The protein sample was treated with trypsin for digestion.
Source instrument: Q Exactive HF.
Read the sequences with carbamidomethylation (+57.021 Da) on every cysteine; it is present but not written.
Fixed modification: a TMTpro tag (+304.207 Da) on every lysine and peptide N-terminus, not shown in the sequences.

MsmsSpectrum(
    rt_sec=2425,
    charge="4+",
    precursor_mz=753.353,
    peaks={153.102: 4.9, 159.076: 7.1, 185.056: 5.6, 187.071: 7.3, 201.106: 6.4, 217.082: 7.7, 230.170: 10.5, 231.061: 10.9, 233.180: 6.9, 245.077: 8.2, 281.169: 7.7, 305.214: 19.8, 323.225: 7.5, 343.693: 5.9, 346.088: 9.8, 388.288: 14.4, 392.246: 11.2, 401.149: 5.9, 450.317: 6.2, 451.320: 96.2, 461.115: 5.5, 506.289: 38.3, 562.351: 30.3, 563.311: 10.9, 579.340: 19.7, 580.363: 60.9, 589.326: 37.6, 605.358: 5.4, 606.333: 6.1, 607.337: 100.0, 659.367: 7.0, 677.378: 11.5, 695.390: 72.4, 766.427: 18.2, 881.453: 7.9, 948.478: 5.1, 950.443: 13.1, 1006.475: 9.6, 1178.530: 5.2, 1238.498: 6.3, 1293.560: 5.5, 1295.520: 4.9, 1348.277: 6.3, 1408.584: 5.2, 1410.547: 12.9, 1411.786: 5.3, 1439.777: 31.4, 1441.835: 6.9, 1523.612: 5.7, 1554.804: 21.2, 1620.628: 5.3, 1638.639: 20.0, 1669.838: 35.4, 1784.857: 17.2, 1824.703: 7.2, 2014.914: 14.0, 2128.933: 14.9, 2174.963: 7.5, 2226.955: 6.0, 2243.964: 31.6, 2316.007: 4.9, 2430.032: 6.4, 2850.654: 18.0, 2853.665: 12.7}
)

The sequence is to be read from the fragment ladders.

Converting the precursor at m/z 753.353 (4+) to neutral mass gives 3009.383 Da.

The y ions, taken from the C-terminus, build up from water plus a proton (19.018):
y1 451.320: +432.302 = K(+304.21)
y2 580.363: +129.043 = E
y3 695.390: +115.027 = D
y4 766.427: +71.037 = A
y5 881.453: +115.026 = D
MH+ - last y ion: 2128.94 = an unread stretch

b ladder, starting at 1.007 for a proton, read from the N-terminus:
b1 392.246: +391.239 = S with the terminal +304.21
b2 506.289: +114.043 = N
b3 607.337: +101.048 = T
b ion 1439.777: +832.440 = an unread stretch
b ion 1554.804: +115.027 = D
b ion 1669.838: +115.034 = D
b ion 1784.857: +115.019 = D
b ion 2014.914: +230.057 = a gap consistent with D + D
b ion 2316.007: +301.093 = maybe D + W; order not shown
How far from the last b ion to MH+ minus water? 676.37 = an unread stretch

Across the two ladders, b 2014.914 to the complement of y 881.453: 115.03 = D

Reading, N- to C-terminus: SNT[832.440 Da]DDD[230.057 Da]DDADEK (unresolved stretches are given as masses).

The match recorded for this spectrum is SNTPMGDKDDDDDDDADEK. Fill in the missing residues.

832.440 = PMGDK(tmtpro) (calculated 832.444)
230.057 = DD (calculated 230.054)
Whole peptide: calculated 3009.381 Da, measured 3009.383.

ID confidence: 99%
Assignments:
- 451.320: y1
- 580.363: y2
- 695.390: y3
- 766.427: y4
- 881.453: y5
- 392.246: b1
- 506.289: b2
- 607.337: b3
- 1439.777: b8
- 1554.804: b9
- 1669.838: b10
- 1784.857: b11
- 950.443: b12^2+
- 2014.914: b13
- 2316.007: b16
- 562.351: y2-18
- 677.378: y3-18
- 589.326: b3-18
- 2226.955: b15-18
- 579.340: a3
- 1411.786: a8
- 159.076: int. DA-28
- 187.071: int. DA
- 217.082: int. DE-28
- 231.061: int. DD
- 245.077: int. DE
- 346.088: int. DDD
- 401.149: int. PMGD
- 461.115: int. DDDD
- 605.358: int. GDK
- 948.478: int. PMGDKD
- 305.214: whole tag